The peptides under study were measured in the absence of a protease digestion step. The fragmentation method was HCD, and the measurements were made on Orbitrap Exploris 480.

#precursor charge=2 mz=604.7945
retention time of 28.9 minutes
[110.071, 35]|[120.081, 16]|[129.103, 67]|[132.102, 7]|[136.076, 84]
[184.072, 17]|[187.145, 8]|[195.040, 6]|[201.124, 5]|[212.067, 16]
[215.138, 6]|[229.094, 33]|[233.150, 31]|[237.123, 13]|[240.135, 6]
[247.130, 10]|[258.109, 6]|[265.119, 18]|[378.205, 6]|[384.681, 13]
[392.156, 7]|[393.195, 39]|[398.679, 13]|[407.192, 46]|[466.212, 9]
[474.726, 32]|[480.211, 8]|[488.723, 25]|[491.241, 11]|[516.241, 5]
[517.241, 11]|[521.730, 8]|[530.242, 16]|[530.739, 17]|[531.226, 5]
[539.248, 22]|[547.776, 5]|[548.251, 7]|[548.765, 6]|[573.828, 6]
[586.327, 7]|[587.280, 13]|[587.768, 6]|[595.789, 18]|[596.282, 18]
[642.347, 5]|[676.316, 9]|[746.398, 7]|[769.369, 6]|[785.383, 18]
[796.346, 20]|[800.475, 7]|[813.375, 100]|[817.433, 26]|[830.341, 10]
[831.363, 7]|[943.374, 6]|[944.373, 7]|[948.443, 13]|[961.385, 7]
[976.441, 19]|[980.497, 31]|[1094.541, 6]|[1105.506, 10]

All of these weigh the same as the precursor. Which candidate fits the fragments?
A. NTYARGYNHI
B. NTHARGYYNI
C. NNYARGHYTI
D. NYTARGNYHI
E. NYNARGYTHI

(C)

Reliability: 0.99
Ion assignments: 110.071 [imm(H)]; 132.102 [y1]; 136.076 [imm(Y)]; 212.067 [b2-NH3]; 215.138 [y2-H2O]; 229.094 [b2]; 233.150 [y2]; 237.123 [YT-CO internal]; 265.119 [YT internal]; 378.205 [y3-H2O]; 392.156 [b3]; 398.679 [b7-NH3^2]; 407.192 [b7^2]; 480.211 [b8-NH3^2]; 488.723 [b8^2]; 530.242 [b9-H2O^2]; 530.739 [b9-NH3^2]; 539.248 [b9^2]; 547.776 [y9^2]; 595.789 [precursor-H2O^2]; 596.282 [precursor-NH3^2]; 676.316 [b6]; 746.398 [y6]; 785.383 [a7]; 796.346 [b7-NH3]; 813.375 [b7]; 817.433 [y7]; 948.443 [a8]; 976.441 [b8]; 980.497 [y8]; 1094.541 [y9]